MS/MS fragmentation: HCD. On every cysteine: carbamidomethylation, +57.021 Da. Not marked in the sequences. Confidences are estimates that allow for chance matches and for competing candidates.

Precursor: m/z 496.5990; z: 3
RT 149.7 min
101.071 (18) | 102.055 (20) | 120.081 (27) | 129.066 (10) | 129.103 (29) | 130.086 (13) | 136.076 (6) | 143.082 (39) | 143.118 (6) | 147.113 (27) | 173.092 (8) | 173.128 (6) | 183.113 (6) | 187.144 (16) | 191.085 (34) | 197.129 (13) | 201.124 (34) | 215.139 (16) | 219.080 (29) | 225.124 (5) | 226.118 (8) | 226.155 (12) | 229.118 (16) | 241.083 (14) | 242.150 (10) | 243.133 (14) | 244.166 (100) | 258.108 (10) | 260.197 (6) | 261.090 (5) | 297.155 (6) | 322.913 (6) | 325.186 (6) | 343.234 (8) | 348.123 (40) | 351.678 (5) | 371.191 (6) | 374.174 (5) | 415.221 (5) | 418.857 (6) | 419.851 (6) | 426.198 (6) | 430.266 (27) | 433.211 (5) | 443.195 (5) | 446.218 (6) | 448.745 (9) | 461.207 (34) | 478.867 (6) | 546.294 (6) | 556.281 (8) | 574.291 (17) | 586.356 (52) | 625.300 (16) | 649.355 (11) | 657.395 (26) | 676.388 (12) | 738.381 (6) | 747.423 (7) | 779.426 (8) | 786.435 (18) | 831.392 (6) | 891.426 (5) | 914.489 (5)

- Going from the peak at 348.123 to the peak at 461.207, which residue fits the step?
  The two peaks differ by 113.084; this matches leucine or isoleucine (L/I), residue mass 113.084.

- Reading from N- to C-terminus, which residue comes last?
  K (lysine).

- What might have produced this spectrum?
  SMELLQEAGVSVPK
How sure: secure, 99%
Lower-ranked matches: none

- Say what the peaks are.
  m/z 101.07: Imm-Q
m/z 102.06: Imm-E
m/z 129.07: int AG
m/z 129.10: y1-H2O
m/z 130.09: y1-NH3
m/z 147.11: y1
m/z 191.09: a2
m/z 197.13: int VP
m/z 215.14: int EL-CO
m/z 219.08: b2
m/z 225.12: int EL-H2O
m/z 226.16: y2-H2O
m/z 242.15: int LQ
m/z 243.13: int EL
m/z 244.17: y2
m/z 258.11: int QE
m/z 261.09: int ME
m/z 343.23: y3
m/z 348.12: b3
m/z 371.19: int LQE
m/z 374.17: int MEL
m/z 430.27: y4
m/z 433.21: a4
m/z 443.20: b4-H2O
m/z 448.75: y9-H2O²⁺
m/z 461.21: b4
m/z 546.29: a5
m/z 556.28: b5-H2O
m/z 574.29: b5
m/z 586.36: y6
m/z 657.40: y7
m/z 786.44: y8
m/z 831.39: b7
m/z 914.49: y9

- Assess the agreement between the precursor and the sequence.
  We calculate m/z 496.5973, so the error is +3.4 ppm.

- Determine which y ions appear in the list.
  y1, y2, y3, y4, y6, y7, y8 and y9.

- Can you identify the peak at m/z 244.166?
  The ion at m/z 244.166 is y2, corresponding to the last 2 residues (PK), charge 1+.